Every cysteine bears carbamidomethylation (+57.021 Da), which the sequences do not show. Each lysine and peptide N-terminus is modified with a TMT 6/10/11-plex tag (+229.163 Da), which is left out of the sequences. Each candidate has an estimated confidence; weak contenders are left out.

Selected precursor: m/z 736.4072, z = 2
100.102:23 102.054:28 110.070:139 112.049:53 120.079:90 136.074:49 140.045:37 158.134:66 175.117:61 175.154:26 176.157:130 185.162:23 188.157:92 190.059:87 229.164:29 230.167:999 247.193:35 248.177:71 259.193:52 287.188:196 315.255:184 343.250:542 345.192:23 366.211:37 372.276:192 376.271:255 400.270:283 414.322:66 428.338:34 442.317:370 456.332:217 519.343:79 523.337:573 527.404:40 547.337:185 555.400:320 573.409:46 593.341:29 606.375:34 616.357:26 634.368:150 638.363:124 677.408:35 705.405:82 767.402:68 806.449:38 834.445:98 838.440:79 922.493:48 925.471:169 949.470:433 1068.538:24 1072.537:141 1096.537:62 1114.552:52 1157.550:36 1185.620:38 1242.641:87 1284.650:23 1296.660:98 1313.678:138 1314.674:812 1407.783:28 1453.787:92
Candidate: GLFSAEDFK
Conf.: very strong
Other candidates: none in contention
Modifications: only the fixed ones; Formula: C63[13C]8H108N12[15N]2O19; Calculated monoisotopic mass: 1470.8124 Da; Precursor error: -8.5 ppm; Bond coverage: 8 of 8; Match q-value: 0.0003; Organism: Nematostella vectensis; Order not fixed by the main ion series: none
Annotation:
y_1: 376.271
y_2: 523.337
y_3: 638.363
y_4: 767.402
y_5: 838.440
y_6: 925.471
y_7: 1072.537
y_8: 1185.620
b_1: 287.188
b_2: 400.270
b_3: 547.337
b_4: 634.368
b_5: 705.405
b_6: 834.445
b_7: 949.470
b_8: 1096.537
b_4-H2O: 616.357
a_1: 259.193
a_2: 372.276
a_3: 519.343
a_4: 606.375
a_5: 677.408
a_6: 806.449
a_8: 1068.538
imm(E): 102.054
imm(F): 120.079
cleaved tag: 230.167

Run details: Sample: Nematostella vectensis. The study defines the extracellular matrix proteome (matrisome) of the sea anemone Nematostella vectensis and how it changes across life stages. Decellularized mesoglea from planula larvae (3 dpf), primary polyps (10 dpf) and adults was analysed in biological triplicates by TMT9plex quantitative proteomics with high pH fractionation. The sample: material: decellularized mesoglea (extracellular matrix). Enzyme used for proteolysis: trypsin. The instrument was Q Exactive.